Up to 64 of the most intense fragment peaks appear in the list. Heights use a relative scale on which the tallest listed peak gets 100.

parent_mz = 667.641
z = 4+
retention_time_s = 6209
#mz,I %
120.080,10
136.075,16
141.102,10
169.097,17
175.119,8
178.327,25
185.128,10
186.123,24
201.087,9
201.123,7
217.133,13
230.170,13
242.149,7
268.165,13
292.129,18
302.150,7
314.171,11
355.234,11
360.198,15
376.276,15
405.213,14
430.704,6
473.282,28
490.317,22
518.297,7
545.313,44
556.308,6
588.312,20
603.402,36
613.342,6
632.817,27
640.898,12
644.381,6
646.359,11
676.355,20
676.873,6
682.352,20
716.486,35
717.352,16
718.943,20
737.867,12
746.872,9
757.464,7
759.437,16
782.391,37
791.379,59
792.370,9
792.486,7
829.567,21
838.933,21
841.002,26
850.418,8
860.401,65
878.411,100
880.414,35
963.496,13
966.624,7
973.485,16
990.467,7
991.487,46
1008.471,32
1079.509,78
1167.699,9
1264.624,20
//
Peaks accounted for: 120.080 = imm(F); 136.075 = imm(Y); 230.170 = tag ion; 292.129 = b(2); 302.150 = int. PFG; 355.234 = int. QLL; 376.276 = y(1); 405.213 = b(3); 490.317 = y(2); 518.297 = b(4); 603.402 = y(3); 640.898 = y(9) 2+; 646.359 = b(5); 716.486 = y(4); 718.943 = y(11) 2+; 759.437 = b(6); 829.567 = y(5); 841.002 = y(13) 2+; 966.624 = y(6); 1167.699 = y(8)
Likeliest peptide: YQLLQLVEPFGVISNHLILNK[TMT6plex]
Reliability: 99%
Could also be: -
Formula: C123[13C]4H204N29[15N]O32 | Calculated mass: 2666.5362 Da | Intensity explained: 25% | Backbone bonds with an ion: 15 of 20 | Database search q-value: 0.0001 | Neutral mass: 2666.535 Da | Order taken from the database: Y1-Q2, V7-E8, P9-F10, G11-V12, S14-N15

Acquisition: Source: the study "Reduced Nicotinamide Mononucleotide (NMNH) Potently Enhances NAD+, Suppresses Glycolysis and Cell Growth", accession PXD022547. Species sampled: Homo sapiens. Recorded for this sample: material: cultured cells. Proteolysis: trypsin. Precursors were fragmented using HCD; instrument: Orbitrap Fusion Lumos.